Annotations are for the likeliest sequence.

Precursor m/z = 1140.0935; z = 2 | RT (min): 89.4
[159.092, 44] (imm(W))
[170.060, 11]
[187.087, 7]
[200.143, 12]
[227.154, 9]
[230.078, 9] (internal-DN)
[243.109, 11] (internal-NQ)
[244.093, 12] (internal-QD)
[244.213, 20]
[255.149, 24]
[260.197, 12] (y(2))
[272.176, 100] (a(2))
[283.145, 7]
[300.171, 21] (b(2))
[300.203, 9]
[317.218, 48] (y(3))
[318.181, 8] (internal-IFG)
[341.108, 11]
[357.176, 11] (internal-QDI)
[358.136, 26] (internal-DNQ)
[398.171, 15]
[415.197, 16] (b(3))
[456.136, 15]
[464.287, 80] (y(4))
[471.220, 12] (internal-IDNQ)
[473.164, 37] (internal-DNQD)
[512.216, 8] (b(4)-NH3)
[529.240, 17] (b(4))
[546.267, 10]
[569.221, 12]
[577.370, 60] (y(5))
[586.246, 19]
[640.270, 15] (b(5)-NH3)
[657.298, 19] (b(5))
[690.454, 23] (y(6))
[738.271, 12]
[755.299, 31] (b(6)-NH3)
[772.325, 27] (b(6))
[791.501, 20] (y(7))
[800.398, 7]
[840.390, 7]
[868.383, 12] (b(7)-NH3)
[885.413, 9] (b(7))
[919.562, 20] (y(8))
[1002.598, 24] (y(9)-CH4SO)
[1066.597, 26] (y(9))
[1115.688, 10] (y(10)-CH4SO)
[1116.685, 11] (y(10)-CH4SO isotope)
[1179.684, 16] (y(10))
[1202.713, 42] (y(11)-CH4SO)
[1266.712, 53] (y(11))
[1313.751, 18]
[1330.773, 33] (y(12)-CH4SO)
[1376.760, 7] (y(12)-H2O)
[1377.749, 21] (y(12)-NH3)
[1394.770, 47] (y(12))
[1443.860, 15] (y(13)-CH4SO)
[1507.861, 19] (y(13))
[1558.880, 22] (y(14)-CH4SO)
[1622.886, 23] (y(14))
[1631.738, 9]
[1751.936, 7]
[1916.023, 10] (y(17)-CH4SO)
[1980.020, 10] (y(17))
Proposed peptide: WIDNQDIQSLM(ox)QTIIFGLK [secure, 99%]
PTMs: oxidation on M11; Monoisotopic mass: 2278.1668 Da; Intensity explained: 82%; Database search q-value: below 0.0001; Observed mass: 2278.172 Da; Residues whose order the peaks leave open: W1-I2, L18-K19

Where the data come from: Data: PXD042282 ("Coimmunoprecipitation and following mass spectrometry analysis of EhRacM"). Sample origin: Entamoeba histolytica HM-1:IMSS. Conditions of this sample: strain: HM-1:IMSS; material: trophozoites; genotype: empty vector (pEhEx-HA mock); treatment: DSP crosslinking; medium: BIS medium; extract: anti-HA co-immunoprecipitation eluate. The peptides result from digestion with trypsin. Instrument = Orbitrap Fusion Lumos.